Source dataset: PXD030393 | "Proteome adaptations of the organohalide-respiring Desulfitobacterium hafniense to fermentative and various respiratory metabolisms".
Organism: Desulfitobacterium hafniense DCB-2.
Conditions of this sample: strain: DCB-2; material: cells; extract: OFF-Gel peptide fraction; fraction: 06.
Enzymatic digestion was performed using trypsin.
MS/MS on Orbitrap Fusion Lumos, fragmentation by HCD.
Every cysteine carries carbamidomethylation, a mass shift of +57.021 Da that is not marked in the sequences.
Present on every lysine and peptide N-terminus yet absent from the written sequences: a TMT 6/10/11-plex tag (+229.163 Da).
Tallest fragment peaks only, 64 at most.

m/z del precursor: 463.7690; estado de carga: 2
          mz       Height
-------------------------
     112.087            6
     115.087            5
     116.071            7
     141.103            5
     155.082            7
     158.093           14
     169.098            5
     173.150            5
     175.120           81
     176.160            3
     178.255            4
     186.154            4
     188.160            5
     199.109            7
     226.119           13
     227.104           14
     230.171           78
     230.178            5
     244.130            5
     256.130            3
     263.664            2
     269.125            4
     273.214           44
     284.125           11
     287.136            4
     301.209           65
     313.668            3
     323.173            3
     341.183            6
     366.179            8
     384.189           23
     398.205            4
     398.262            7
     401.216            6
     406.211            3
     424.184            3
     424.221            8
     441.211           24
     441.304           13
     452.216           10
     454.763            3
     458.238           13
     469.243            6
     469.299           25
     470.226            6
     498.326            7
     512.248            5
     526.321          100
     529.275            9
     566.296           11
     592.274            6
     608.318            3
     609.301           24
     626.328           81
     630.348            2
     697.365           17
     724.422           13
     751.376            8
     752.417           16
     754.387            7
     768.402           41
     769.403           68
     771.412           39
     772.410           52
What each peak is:
  175.120 y1 +R
  401.216 y3 +PE
  458.238 y4 +G
  529.275 y5 +A
  626.328 y6 +P
  313.668 y6²⁺
  301.209 b1 +A
  398.262 b2 +P
  469.299 b3 +A
  526.321 b4 +G
  752.417 b6 +PE
  158.093 y1-NH3
  287.136 y2-NH3
  384.189 y3-NH3
  441.211 y4-NH3
  512.248 y5-NH3
  608.318 y6-H2O
  609.301 y6-NH3
  273.214 a1
  441.304 a3
  498.326 a4
  724.422 a6
  454.763 precursor-H2O²⁺
  141.103 internal PA-CO
  155.082 internal GP
  169.098 internal PA
  199.109 internal PE-CO
  226.119 internal PAG
  227.104 internal PE
  284.125 internal GPE
  323.173 internal PAGP
  452.216 internal PAGPE
  112.087 immonium R-NH3
  230.171 whole tag
Peptide: APAGPER (0.98)
Modified residues: only the fixed ones
Formula: C37[13C]4H68N11[15N]O12
Mass error: +5.4 ppm
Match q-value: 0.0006
Taxon: Desulfitobacterium hafniense
Order taken from the database: P5-E6